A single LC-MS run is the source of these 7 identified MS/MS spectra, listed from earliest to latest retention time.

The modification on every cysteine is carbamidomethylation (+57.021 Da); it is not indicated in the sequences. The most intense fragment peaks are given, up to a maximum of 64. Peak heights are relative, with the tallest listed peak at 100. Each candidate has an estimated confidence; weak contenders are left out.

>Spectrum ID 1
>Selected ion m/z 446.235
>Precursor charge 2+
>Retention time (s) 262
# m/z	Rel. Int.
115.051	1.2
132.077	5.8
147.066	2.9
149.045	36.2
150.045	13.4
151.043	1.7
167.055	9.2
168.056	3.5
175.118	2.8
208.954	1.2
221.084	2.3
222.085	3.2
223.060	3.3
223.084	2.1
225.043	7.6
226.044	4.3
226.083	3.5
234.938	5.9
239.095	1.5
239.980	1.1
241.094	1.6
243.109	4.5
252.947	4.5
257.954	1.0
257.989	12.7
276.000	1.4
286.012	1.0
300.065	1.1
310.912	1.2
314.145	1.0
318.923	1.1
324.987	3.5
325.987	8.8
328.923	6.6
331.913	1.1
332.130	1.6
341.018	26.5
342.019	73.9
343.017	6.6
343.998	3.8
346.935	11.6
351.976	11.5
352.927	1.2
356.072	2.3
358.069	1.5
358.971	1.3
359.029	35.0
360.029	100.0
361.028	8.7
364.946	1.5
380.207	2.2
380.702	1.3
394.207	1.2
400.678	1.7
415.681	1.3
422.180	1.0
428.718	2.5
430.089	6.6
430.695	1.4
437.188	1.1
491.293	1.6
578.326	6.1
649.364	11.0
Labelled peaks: [(175.118, "y1+"), (491.293, "y4+"), (578.326, "y5+"), (649.364, "y6+"), (243.109, "b2+"), (314.145, "b3+"), (380.207, "y7-H2O++"), (380.702, "y7-NH3++"), (226.083, "b2-NH3+")]
Putative peptide: NQASTSKR (prob. 90%)
Chemical formula: C34H62N14O14; Cleavages seen: 4 of 7; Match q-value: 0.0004; Protein: Cell division control protein 53 (CDC53, Q12018); Observed mass: 890.455 Da; Order not shown by the fragments: N1-Q2, T5-K7

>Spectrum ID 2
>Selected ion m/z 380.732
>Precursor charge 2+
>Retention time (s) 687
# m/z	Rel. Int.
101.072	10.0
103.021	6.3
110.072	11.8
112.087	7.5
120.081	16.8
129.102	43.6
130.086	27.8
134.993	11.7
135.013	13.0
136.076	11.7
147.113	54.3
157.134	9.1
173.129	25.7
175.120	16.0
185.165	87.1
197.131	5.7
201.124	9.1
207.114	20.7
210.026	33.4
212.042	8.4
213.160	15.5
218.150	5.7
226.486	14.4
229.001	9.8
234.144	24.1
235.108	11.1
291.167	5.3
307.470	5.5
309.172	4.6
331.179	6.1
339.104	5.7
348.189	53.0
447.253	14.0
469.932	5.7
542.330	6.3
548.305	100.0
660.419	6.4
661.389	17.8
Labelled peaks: [(147.113, "y1+"), (234.144, "y2+"), (291.167, "y3+"), (348.189, "y4+"), (447.253, "y5+"), (548.305, "y6+"), (661.389, "y7+"), (213.160, "b2+"), (129.102, "y1-H2O+"), (130.086, "y1-NH3+"), (185.165, "a2+"), (173.129, "TV-CO internal"), (201.124, "TV internal")]
Putative peptide: VITVGGSK (prob. 99%)
Chemical formula: C33H61N9O11; Cleavages seen: 7 of 7; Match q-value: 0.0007; Protein: Uncharacterized RNA-binding protein YGR250C (YGR250C, P53316); Observed mass: 759.449 Da; Order not shown by the fragments: none

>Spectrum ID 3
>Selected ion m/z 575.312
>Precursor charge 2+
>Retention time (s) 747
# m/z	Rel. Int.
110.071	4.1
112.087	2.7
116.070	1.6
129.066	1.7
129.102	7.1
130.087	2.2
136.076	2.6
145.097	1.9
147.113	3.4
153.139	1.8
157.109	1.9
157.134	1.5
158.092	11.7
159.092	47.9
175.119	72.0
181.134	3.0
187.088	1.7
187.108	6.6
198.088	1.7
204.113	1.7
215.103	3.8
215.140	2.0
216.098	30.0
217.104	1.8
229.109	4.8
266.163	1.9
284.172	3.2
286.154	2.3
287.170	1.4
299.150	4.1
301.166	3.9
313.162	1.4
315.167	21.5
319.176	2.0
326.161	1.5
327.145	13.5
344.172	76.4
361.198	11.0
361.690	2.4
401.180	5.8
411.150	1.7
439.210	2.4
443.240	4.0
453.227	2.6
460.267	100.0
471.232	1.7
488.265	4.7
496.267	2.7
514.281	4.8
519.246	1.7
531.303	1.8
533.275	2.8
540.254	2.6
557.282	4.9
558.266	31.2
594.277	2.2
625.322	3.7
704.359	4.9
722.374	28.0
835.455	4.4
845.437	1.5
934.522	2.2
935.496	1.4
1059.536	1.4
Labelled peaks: [(147.113, "y1+"), (284.172, "y2+"), (488.265, "y4+"), (625.322, "y5+"), (313.162, "y5++"), (722.374, "y6+"), (361.690, "y6++"), (835.455, "y7+"), (934.522, "y8+"), (216.098, "b2+"), (315.167, "b3+"), (129.102, "y1-H2O+"), (130.087, "y1-NH3+"), (266.163, "y2-H2O+"), (471.232, "y4-NH3+"), (198.088, "b2-H2O+"), (287.170, "a3+"), (110.071, "imm H")]
Putative peptide: TNVIPHGFHK (prob. 99%)
Chemical formula: C53H80N16O13; Cleavages seen: 7 of 9; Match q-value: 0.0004; Protein: Coatomer subunit beta (SEC26, P41810); Observed mass: 1148.609 Da; Order not shown by the fragments: T1-N2, G7-F8

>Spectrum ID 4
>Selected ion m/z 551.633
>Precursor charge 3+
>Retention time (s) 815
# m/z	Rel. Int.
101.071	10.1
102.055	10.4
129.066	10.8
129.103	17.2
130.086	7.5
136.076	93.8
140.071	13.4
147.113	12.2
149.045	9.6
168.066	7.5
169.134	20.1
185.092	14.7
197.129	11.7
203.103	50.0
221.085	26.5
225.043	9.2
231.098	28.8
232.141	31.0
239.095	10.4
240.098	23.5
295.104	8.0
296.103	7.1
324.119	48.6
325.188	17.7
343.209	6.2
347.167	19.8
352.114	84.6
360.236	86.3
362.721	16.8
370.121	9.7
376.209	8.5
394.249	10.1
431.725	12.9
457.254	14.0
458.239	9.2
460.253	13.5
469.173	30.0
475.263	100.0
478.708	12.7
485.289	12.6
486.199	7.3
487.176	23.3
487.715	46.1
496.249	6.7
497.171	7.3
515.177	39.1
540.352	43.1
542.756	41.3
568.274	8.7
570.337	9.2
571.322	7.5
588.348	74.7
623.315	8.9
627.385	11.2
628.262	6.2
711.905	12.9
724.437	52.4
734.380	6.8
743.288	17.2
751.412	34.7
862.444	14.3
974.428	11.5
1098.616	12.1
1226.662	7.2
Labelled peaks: [(147.113, "y1+"), (540.352, "y5+"), (627.385, "y6+"), (724.437, "y7+"), (362.721, "y7++"), (1098.616, "y11+"), (711.905, "y14++"), (231.098, "b2+"), (129.103, "y1-H2O+"), (130.086, "y1-NH3+"), (203.103, "a2+"), (101.071, "imm Q"), (102.055, "imm E")]
Putative peptide: TEPVQSSSLPSPPAKK (prob. 90%)
Chemical formula: C72H121N19O25; Cleavages seen: 6 of 15; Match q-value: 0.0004; Protein: DNA topoisomerase 1 (TOP1, P04786); Observed mass: 1651.877 Da; Order not shown by the fragments: T1-E2, P3-Q5, S6-L9, P12-K15

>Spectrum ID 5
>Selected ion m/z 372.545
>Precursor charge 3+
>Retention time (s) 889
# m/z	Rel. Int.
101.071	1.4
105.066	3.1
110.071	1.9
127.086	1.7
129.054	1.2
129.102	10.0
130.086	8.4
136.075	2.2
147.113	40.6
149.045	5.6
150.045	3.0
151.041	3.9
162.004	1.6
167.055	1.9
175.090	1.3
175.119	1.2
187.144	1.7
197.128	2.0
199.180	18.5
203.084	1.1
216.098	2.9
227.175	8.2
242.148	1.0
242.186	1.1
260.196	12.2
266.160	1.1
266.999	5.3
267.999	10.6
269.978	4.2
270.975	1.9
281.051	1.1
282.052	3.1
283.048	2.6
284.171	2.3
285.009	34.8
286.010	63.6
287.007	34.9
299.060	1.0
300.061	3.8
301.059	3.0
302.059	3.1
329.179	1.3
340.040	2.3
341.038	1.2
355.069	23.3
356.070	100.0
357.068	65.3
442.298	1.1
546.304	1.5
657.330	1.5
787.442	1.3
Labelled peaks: [(147.113, "y1+"), (284.171, "y2+"), (546.304, "y4+"), (787.442, "y6+"), (216.098, "b2+"), (329.179, "b3+"), (129.102, "y1-H2O+"), (130.086, "y1-NH3+"), (266.160, "y2-H2O+"), (657.330, "y5-NH3+"), (101.071, "imm Q"), (110.071, "imm H"), (136.075, "imm Y")]
Putative peptide: SQILQYVHK (prob. 90%)
Chemical formula: C51H82N14O14; Cleavages seen: 5 of 8; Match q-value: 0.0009; Protein: DNA replication licensing factor MCM4 (MCM4, P30665); Observed mass: 1114.613 Da; Order not shown by the fragments: S1-Q2, L4-Q5, Y6-V7

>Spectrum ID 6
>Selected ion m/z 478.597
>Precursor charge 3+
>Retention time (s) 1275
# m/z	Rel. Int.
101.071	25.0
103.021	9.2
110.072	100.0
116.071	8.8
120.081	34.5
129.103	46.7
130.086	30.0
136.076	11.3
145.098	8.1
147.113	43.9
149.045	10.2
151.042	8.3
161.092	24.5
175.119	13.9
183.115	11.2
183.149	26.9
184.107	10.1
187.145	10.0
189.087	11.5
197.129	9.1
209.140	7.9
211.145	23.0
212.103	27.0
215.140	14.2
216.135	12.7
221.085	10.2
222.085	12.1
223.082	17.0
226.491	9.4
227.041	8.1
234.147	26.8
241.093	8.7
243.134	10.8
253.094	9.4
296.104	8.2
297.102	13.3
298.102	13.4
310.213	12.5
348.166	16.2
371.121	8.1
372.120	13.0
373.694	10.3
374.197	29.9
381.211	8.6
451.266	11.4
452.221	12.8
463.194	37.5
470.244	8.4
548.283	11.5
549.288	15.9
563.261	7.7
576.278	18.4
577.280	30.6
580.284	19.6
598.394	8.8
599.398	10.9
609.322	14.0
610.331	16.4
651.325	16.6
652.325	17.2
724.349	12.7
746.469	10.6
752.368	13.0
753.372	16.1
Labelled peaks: [(175.119, "y1+"), (452.221, "y3+"), (580.284, "y4+"), (651.325, "y5+"), (752.368, "y6+"), (189.087, "b2+"), (563.261, "y4-NH3+"), (381.211, "b4-H2O+"), (161.092, "a2+"), (101.071, "imm Q"), (136.076, "imm Y")]
Putative peptide: TSPIVALTAQNYR (prob. 90%)
Chemical formula: C63H104N18O20; Cleavages seen: 6 of 12; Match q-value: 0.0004; Protein: DNA polymerase alpha-binding protein (CTF4, Q01454); Observed mass: 1432.769 Da; Order not shown by the fragments: T1-S2, P3-L7, N11-Y12

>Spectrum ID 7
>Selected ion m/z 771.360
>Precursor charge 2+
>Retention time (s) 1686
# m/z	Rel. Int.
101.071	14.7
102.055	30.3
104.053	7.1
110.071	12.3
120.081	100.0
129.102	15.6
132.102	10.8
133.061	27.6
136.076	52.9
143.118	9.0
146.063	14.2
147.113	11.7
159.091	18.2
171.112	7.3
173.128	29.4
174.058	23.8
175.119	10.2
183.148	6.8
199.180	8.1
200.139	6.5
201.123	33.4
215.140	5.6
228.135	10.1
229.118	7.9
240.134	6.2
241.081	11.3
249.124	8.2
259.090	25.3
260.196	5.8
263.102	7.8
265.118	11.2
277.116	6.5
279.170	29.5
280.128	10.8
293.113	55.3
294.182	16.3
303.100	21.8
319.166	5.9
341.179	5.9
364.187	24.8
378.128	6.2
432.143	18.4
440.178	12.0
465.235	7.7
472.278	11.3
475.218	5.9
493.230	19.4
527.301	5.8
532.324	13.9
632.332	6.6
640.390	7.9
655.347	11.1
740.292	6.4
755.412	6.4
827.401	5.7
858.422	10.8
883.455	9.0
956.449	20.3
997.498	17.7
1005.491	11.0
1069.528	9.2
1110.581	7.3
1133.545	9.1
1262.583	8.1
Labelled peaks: [(147.113, "y1+"), (294.182, "y2+"), (655.347, "y5+"), (883.455, "y7+"), (997.498, "y8+"), (1110.581, "y9+"), (174.058, "b1+"), (303.100, "b2+"), (432.143, "b3+"), (129.102, "y1-H2O+"), (146.063, "a1+"), (378.128, "DFD internal"), (102.055, "imm E"), (104.053, "imm M"), (120.081, "imm F")]
Putative peptide: (ac)-MEELNIDFDVFK (prob. 99%)
Chemical formula: C70H104N14O23S; Cleavages seen: 8 of 11; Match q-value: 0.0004; Protein: FACT complex subunit SPT16 (SPT16, P32558); Observed mass: 1540.705 Da; Order not shown by the fragments: I6-D7, F8-V10

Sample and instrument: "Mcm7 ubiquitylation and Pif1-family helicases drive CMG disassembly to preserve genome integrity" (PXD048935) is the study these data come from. Organism: Saccharomyces cerevisiae. Experimental condition: strain: W303 background; material: cell extract immunoprecipitate; time: mid S-phase; extract: IgG immunoprecipitation, gel lane cut into 40 slices. Digestion protease: trypsin. The spectra were recorded on Orbitrap Exploris 480.